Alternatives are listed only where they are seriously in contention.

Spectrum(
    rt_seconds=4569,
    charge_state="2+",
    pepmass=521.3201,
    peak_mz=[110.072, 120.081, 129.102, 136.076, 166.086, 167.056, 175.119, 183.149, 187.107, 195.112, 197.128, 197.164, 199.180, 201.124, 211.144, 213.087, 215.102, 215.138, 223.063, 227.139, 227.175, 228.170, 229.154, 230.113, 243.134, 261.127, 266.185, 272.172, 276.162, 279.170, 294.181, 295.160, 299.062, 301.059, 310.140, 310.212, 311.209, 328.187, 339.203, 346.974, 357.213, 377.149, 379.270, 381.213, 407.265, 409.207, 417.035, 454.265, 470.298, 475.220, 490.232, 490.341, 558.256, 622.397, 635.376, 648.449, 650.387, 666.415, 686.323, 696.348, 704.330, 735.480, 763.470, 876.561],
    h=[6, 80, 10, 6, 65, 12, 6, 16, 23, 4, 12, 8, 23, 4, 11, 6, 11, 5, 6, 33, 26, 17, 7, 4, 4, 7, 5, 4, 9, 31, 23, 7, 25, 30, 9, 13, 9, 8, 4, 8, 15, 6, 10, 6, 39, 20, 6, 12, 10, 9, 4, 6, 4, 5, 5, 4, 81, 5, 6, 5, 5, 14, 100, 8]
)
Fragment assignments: 763.47 (b7) | 650.39 (b6) | 120.08 (immonium F) | 166.09 (y1) | 407.27 (internal PPVI) | 279.17 (y2) | 227.18 (internal II) | 199.18 (internal II-CO) | 294.18 (internal PPV) | 409.21 (internal DPPV) | 357.21 (b3) | 735.48 (a7) | 310.21 (internal PVI) | 454.27 (b4) | 197.13 (internal PV) | 276.16 (b5^2) | 310.14 (internal DPP) | 876.56 (b8) | 213.09 (internal DP) | 195.11 (internal PP) | 339.20 (b3-H2O)
Proposed peptide: KIDPPVIIF
Certainty: 99%
Mods: none
Mass error: -1.3 ppm
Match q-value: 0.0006
Termini: one end was not made by the enzyme
Order not fixed by the main ion series: K1-D3

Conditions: Sample organism: Drosophila melanogaster. For digestion, trypsin was used. Fragmentation was carried out by HCD, with Q Exactive as the instrument.